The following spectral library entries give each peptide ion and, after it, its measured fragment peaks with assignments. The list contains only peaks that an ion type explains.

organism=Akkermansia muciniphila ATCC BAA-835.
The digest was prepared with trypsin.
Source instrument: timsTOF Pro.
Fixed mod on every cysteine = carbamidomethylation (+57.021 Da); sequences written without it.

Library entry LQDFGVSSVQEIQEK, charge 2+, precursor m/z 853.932
[
242.155:60 b2+
357.181:18 b3+
386.205:15 y3-H2O+
404.212:15 y3+
472.233:18 y8-NH3++
544.238:19 b5-NH3+
561.264:17 b5+
646.340:18 y5+
733.365:16 y13++
747.357:19 b7+
774.396:100 y6+
845.424:47 precursor-NH3++
1047.523:74 y9+
]
Certainty: almost certain

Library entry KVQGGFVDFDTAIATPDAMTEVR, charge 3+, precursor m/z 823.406
[
378.131:2 int(DFD)
501.241:4 y9-H2O++
504.275:2 y4+
547.265:3 b10++
588.790:5 b11-H2O++
589.272:10 b11-NH3++
593.298:3 y11-H2O++
624.304:20 b12-H2O++
689.852:38 b13++
706.350:4 y6+
716.359:5 b14-H2O++
716.403:9 b7+
766.900:3 b15-H2O++
821.378:12 y7+
831.440:5 b8+
918.432:100 y8+
1019.479:43 y9+
1090.519:23 y10+
1138.543:2 b22-H2O++
1177.566:10 b11-NH3+
1194.580:20 b11+
1203.600:14 y11+
1265.617:3 b12+
1378.698:68 b13+
1432.712:4 b14-NH3+
1449.730:61 b14+
1533.762:8 b15-NH3+
1550.781:39 b15+
]
Certainty: almost certain